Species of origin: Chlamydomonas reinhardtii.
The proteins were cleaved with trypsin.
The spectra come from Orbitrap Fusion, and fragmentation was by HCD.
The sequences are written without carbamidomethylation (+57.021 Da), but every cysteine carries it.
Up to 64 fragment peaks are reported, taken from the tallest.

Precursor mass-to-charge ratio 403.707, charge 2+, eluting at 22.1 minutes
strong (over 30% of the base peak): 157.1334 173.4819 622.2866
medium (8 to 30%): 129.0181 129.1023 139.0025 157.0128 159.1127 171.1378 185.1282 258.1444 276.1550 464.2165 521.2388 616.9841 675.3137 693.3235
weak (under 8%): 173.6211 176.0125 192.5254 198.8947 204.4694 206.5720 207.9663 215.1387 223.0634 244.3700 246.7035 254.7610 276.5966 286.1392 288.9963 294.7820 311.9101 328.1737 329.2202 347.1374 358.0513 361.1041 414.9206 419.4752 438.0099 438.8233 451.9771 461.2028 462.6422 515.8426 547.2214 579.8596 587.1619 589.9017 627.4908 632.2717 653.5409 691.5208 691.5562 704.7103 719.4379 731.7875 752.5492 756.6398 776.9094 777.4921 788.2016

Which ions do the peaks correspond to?
y1-18 129.1023
a2 157.1334
b2 185.1282
y2-18 258.1444
y2 276.1550
TGGM internal 347.1374
y4 464.2165
y5 521.2388
y6 622.2866
y7-18 675.3137
y7 693.3235

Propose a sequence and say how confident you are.
LATGGMEK
Est. probability: 99%
Alternatives: none in contention

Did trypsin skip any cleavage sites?
There are none.

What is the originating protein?
Serine-threonine kinase receptor-associated protein (CHLRE_06g302750v5, A8INH7), residues 115 to 122.

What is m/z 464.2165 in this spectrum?
The signal at m/z 464.2165 is annotated y4: the last 4 residues (GMEK), charge 1+.

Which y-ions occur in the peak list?
y2, y4, y5, y6 and y7.